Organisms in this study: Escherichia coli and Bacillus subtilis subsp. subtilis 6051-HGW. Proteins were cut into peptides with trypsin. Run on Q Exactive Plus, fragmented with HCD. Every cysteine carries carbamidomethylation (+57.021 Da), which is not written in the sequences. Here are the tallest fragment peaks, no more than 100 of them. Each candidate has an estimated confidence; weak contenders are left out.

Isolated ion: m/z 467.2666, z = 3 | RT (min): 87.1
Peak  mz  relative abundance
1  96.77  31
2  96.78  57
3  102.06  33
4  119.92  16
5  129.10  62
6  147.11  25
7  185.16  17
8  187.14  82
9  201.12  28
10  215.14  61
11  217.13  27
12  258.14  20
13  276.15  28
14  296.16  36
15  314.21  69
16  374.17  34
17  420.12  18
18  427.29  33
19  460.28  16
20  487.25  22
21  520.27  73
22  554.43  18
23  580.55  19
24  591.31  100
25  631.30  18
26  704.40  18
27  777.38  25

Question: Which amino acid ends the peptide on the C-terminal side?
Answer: K (lysine).

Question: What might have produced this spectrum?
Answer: TLVLPVEQPFEK [0.99]

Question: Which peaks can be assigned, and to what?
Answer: 187.14 a2, 520.27 y4, 314.21 b3, 129.10 y1-H2O, 215.14 b2, 374.17 internal PFE, 427.29 b4, 102.06 imm E, 276.15 y2, 147.11 y1, 777.38 y6, 487.25 y8++, 258.14 y2-H2O, 631.30 y5-NH3

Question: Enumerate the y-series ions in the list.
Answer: y1, y2, y4, y6 and y8.

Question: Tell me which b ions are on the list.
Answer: b2, b3 and b4.